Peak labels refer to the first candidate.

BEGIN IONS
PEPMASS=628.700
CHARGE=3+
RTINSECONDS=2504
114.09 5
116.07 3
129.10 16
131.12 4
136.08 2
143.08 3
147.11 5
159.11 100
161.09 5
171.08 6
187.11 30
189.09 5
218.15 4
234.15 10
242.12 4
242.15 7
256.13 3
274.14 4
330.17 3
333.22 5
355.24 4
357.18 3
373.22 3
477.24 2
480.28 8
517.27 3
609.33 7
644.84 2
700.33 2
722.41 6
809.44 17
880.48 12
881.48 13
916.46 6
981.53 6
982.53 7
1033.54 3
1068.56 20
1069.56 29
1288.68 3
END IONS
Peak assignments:
147.11 y1
218.15 y2
916.46 y8
1288.68 y11
644.84 y11++
242.15 b2
355.24 b3
129.10 y1-H2O
Assignment: LQLLKPFKPWDGKDAK
Probability correct: 90%
Also possible: none found
Mods: none | Formula: C90H142N22O22 | Share of listed intensity explained: 12% | Bond coverage: 6 of 15 | From protein: Aconitate hydratase, mitochondrial (ACO1, P19414) | Residues: 562-577 | Taxon: Saccharomyces cerevisiae | Measured neutral mass: 1883.078 Da | Order not shown by the fragments: L1-Q2, L4-K5, P6-K8, P9-D14
Probably mixed in: SVSTASLEFVSK, charge 2, m/z 627.84; its peaks: b2 187.11, y2 234.15, b3 274.14, y3 333.22, y4 480.28, y5 609.33, y6 722.41, y7 809.44, y8 880.48, y9 981.53, y10 1068.56

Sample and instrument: Sample: Saccharomyces cerevisiae. The sample: material: mitochondria; genotype: fmp40 deletion; method: Orbitrap Exploris 480, DDA positive mode. The protein sample was treated with trypsin for digestion. Fragmentation | HCD.